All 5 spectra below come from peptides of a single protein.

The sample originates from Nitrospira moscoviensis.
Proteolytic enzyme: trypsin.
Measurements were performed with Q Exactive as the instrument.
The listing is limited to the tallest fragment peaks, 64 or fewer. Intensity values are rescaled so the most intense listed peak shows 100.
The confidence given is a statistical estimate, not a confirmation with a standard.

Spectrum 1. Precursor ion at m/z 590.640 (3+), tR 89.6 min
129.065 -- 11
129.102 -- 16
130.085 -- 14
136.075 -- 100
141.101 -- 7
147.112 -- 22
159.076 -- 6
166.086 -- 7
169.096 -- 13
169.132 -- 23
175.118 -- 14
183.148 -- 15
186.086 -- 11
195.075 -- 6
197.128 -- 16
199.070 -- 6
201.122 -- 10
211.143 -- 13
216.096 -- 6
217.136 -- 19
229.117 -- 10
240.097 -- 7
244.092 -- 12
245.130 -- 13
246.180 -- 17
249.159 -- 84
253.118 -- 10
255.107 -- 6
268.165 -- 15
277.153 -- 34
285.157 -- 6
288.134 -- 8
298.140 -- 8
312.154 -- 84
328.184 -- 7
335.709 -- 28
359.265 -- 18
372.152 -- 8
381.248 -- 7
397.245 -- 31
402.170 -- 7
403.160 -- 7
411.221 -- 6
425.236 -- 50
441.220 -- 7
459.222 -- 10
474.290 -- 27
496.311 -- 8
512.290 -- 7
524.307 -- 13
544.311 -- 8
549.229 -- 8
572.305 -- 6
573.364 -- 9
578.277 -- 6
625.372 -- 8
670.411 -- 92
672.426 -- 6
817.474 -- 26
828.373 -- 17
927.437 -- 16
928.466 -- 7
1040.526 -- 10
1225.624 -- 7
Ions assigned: 136.075 imm Y; 670.411 y6; 312.154 internal PVD; 249.159 a2; 425.236 internal PVDI; 277.153 b2; 335.709 y6++; 474.290 y4; 817.474 y7; 169.132 internal PV-CO; 147.112 y1; 359.265 y3; 246.180 y2; 129.102 y1-H2O; 197.128 internal PV; 130.085 y1-NH3; 524.307 internal PVDIV; 245.130 internal FP; 244.092 internal NE; 459.222 internal FPVD; 201.122 internal DI-CO; 229.117 internal DI; 573.364 y5; 372.152 internal NEQ; 328.184 internal VDI; 216.096 internal TN; 159.076 internal GT
Peptide candidates:
1. YLFGTNEQFPVDIVK (0.99)

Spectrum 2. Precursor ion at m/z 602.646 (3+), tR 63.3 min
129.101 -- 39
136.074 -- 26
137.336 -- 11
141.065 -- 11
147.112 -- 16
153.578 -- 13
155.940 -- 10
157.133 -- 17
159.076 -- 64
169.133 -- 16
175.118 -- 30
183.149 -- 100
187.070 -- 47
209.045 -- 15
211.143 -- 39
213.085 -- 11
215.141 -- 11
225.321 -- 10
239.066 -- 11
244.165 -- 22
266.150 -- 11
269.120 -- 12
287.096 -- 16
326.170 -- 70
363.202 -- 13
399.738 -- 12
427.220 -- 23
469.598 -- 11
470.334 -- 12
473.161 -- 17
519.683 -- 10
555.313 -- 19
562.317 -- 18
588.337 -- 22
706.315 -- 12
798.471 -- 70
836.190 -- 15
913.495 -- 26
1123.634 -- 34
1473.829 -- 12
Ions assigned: 326.170 internal PID; 798.471 y7; 159.076 a2; 187.070 b2; 129.101 y1-H2O; 1123.634 y10; 913.495 y8; 427.220 internal DPLT; 588.337 y5; 244.165 y2; 555.313 internal PLTDK; 562.317 y10++; 473.161 b5; 147.112 y1; 287.096 internal DGN; 399.738 y7++
Peptide candidates:
1. DADGNPLPIDPLTDKPK (0.99)

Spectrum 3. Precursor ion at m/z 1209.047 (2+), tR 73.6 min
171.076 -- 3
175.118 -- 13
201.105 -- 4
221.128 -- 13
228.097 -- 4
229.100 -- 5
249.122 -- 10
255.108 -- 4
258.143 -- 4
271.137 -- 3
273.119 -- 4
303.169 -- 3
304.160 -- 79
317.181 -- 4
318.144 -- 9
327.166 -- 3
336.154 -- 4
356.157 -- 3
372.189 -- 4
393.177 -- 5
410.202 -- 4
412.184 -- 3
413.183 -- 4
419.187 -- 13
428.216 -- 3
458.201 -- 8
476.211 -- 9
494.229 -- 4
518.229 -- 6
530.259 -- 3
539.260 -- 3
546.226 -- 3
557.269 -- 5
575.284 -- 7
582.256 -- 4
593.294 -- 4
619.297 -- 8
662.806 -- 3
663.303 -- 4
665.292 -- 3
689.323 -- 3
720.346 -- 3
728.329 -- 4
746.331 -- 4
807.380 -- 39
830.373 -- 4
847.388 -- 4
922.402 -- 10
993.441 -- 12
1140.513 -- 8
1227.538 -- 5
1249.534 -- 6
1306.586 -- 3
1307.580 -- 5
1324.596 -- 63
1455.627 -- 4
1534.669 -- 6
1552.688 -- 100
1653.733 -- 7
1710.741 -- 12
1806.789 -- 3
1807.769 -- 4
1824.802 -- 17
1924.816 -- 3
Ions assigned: 1552.688 y14; 304.160 y2; 1324.596 y12; 807.380 y7; 1824.802 y17; 419.187 y3; 175.118 y1; 221.128 a2; 1710.741 y16; 993.441 y9; 922.402 y8; 249.122 b2; 318.144 b3-H2O; 476.211 b5-H2O; 1140.513 y10; 619.297 y5; 575.284 b6-H2O; 1653.733 y15; 1534.669 y14-H2O; 393.177 internal FSTG; 229.100 internal PM; 1227.538 y11; 1307.580 y12-NH3; 336.154 b3; 663.303 y12++ M+1; 201.105 internal PM-CO; 847.388 b9-H2O; 273.119 internal NGT; 593.294 b6; 413.183 internal PMPS; 255.108 internal NGT-H2O; 372.189 internal TGVN; 494.229 b5; 1807.769 y17-NH3; 728.329 y13++; 258.143 internal TGV; 1455.627 y13; 720.346 y6; 271.137 internal GVN; 689.323 b7-H2O; 1306.586 y12-H2O; 662.806 y12++; 1806.789 y17-H2O
Peptide candidates:
1. TFSTGVNGTPMPSFADSTTVDER (0.99)

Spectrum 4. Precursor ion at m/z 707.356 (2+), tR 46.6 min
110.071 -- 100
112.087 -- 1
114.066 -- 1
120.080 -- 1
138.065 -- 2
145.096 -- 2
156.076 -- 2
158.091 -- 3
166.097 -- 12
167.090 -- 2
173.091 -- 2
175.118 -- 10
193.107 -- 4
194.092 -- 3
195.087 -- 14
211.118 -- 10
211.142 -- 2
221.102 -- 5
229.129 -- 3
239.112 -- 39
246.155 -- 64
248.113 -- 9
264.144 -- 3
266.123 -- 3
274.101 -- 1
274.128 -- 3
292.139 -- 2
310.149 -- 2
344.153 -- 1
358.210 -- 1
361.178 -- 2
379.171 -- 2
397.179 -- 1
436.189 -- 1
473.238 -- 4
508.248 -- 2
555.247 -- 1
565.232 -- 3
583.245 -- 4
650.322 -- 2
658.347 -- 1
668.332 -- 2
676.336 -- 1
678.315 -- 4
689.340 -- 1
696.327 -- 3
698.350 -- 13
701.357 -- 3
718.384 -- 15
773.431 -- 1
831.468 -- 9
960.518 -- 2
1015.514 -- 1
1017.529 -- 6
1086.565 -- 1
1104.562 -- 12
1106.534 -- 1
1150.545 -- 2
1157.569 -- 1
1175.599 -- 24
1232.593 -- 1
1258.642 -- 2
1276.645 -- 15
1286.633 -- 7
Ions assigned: 110.071 imm H; 246.155 y2; 239.112 b2; 1175.599 y11; 718.384 y6; 1276.645 y12; 698.350 parent-H2O++; 1104.562 y10; 175.118 y1; 211.118 a2; 831.468 y7; 1017.529 y9; 221.102 b2-H2O; 583.245 b6; 678.315 b7-H2O; 473.238 internal PLFD; 565.232 b6-H2O; 696.327 b7; 701.357 y6-NH3; 229.129 y2-NH3; 158.091 y1-NH3; 379.171 b4-H2O; 960.518 y8; 1150.545 b11-H2O; 292.139 b3-H2O; 361.178 y3; 668.332 a7; 145.096 internal TA-CO; 310.149 b3; 211.142 internal LP; 173.091 internal TA; 1258.642 y12-H2O; 508.248 y4; 274.101 internal SGE; 397.179 b4; 555.247 a6; 358.210 internal PLF; 120.080 imm F; 344.153 y3-NH3; 112.087 imm R-NH3; 436.189 b5-H2O
Peptide candidates:
1. HTASGELPLFDAR (0.99)

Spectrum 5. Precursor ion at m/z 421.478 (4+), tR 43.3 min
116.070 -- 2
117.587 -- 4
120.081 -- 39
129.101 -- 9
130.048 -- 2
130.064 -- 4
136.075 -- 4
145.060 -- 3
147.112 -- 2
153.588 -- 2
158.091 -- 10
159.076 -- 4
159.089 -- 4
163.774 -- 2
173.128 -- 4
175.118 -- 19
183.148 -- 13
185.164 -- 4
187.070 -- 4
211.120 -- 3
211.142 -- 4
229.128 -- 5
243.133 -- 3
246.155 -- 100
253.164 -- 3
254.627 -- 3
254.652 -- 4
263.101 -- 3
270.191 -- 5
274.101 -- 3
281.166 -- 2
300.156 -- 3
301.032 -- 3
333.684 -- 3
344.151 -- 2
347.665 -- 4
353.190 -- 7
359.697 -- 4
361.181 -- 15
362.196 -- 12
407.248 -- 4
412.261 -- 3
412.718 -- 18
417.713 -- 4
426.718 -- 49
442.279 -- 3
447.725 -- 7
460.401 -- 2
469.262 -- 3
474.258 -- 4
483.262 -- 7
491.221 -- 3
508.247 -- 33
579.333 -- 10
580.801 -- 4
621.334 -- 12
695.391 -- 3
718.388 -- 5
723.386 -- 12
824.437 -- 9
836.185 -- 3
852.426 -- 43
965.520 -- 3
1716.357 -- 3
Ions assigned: 246.155 y2; 426.718 b8++; 852.426 b8; 120.081 imm F; 508.247 y4; 175.118 y1; 361.181 y3; 183.148 internal LP-CO; 362.196 b7++; 723.386 b7; 621.334 y5; 158.091 y1-NH3; 579.333 b5; 824.437 a8; 353.190 b7-H2O++; 483.262 b9++; 718.388 y6; 229.128 y2-NH3; 270.191 b2; 417.713 b8-H2O++; 474.258 b9-H2O++; 187.070 internal GE; 211.142 internal LP; 359.697 y6++; 159.076 internal AS; 407.248 b3; 254.652 b4++; 263.101 internal FD; 254.627 y4++; 300.156 internal GEL; 274.101 internal SGE; 491.221 y4-NH3; 253.164 b2-NH3; 965.520 b9; 145.060 internal SG; 243.133 internal EL; 695.391 a7; 333.684 b6++; 281.166 b5-H2O++; 344.151 y3-NH3
Peptide candidates:
1. IRHTASGELPLFDAR (0.99)

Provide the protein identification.
Putative Nitrite oxidoreductase, cytochrome c containing membrane subunit (NITMOv2_3640, A0A0K2GHE3).

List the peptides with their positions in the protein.
IRHTASGELPLFDAR (97-111), HTASGELPLFDAR (99-111), TFSTGVNGTPMPSFADSTTVDER (252-274), DADGNPLPIDPLTDKPK (288-304), YLFGTNEQFPVDIVK (441-455).

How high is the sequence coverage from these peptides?
Residue count: 70 covered of 591 total (12%).